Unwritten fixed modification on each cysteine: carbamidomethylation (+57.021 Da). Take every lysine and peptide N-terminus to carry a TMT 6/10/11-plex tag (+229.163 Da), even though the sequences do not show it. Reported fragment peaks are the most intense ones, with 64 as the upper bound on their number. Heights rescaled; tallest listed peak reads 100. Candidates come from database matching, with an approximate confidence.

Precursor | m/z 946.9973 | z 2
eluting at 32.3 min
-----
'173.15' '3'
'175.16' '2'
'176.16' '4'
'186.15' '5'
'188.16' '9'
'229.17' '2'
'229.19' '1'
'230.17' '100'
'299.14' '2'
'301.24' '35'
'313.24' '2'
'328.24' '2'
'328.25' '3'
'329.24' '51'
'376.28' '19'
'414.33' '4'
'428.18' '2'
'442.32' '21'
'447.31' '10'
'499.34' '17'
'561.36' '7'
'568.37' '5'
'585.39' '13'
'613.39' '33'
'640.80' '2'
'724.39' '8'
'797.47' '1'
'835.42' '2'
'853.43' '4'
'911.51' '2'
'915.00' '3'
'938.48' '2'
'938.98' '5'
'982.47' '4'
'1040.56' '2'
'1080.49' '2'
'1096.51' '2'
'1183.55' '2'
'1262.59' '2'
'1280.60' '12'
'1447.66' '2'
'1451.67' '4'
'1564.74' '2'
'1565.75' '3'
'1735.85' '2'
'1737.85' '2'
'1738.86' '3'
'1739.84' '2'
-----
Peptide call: VLGNPSNEEM(diox)NAK (strong)
Modifications: dioxidation on M10; Formula: C73[13C]8H135N19[15N]2O28S; Precursor error: +4.5 ppm; Cleavages seen: 12 of 12; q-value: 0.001; Species: Mus musculus; Neutral mass: 1891.980 Da; Order not shown by the fragments: none
Peak assignments: 230.17 = intact tag, 299.14 = int(NPS), 301.24 = a1, 329.24 = b1, 376.28 = y1, 414.33 = a2, 428.18 = int(PSNE), 442.32 = b2, 447.31 = y2, 499.34 = b3, 561.36 = y3, 585.39 = a4, 613.39 = b4, 640.80 = y9++, 724.39 = y4, 797.47 = b6, 835.42 = y5-H2O, 853.43 = y5, 911.51 = b7, 938.48 = parent-NH3++, 982.47 = y6, 1040.56 = b8, 1096.51 = y7, 1183.55 = y8, 1262.59 = y9-H2O, 1280.60 = y9, 1451.67 = y11, 1564.74 = y12, 1565.75 = y12 isotope

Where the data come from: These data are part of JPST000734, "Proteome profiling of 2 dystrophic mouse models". The sample originates from Mus musculus. The sample: strain: C57BL/6 background; material: tibialis anterior muscle; health: mixed: healthy and Duchenne muscular dystrophy models; time: 80 weeks of age; multiplexed genotypes: wild type, mdx, mdx52 (3 mice each); fraction: IEF fraction 54. The proteins were cleaved with trypsin. Instrument: Q Exactive; fragmentation: HCD.